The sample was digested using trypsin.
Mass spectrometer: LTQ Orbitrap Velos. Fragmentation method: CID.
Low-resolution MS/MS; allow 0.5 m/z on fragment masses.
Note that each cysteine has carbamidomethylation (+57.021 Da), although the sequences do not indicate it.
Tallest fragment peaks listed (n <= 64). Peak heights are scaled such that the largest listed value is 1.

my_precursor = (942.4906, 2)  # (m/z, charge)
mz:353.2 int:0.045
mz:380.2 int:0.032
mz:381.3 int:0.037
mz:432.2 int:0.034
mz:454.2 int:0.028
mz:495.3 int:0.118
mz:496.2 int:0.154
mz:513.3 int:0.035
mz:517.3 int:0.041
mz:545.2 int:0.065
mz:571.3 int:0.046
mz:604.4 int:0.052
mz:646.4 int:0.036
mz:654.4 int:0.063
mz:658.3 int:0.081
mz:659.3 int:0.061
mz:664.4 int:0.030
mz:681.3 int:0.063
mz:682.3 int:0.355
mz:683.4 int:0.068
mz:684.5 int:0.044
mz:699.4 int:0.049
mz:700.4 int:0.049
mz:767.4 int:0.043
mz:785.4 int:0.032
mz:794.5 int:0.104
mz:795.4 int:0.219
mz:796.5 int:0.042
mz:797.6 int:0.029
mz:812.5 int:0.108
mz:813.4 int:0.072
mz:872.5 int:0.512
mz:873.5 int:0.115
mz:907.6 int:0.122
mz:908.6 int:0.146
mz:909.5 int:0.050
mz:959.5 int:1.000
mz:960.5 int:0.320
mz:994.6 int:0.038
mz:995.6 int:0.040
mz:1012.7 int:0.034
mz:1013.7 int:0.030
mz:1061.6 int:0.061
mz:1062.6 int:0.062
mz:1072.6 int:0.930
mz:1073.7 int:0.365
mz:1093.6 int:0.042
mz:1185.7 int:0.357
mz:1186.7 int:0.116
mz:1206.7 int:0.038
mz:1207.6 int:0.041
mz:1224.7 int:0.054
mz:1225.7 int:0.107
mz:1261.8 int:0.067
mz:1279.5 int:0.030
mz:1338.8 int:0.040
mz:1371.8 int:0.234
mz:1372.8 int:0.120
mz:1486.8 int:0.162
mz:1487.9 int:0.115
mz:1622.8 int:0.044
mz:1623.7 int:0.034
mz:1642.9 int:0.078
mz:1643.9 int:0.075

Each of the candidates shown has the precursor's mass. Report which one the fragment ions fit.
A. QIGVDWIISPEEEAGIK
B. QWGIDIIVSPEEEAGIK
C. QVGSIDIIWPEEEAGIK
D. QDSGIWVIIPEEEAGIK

A
Counting the matched b and y ions gives 13 for A, 7 for B, 5 for C and 4 for D.

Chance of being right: 99%
Labelled peaks: {"380.2": "b4-18", "381.3": "b4-17", "495.3": "b5-18", "496.2": "b5-17", "513.3": "b5", "517.3": "y5", "646.4": "y6", "681.3": "b6-18", "682.3": "b6-17", "683.4": "b6-17 isotope", "699.4": "b6", "794.5": "b7-18", "795.4": "b7-17", "796.5": "b7-17 isotope", "812.5": "b7", "813.4": "b7 isotope", "872.5": "y8", "873.5": "y8 isotope", "907.6": "b8-18", "908.6": "b8-17", "909.5": "b8-17 isotope", "959.5": "y9", "960.5": "y9 isotope", "994.6": "b9-18", "995.6": "b9-17", "1012.7": "b9", "1072.6": "y10", "1073.7": "y10 isotope", "1185.7": "y11", "1186.7": "y11 isotope", "1371.8": "y12", "1372.8": "y12 isotope", "1486.8": "y13", "1487.9": "y13 isotope", "1642.9": "y15", "1643.9": "y15 isotope"}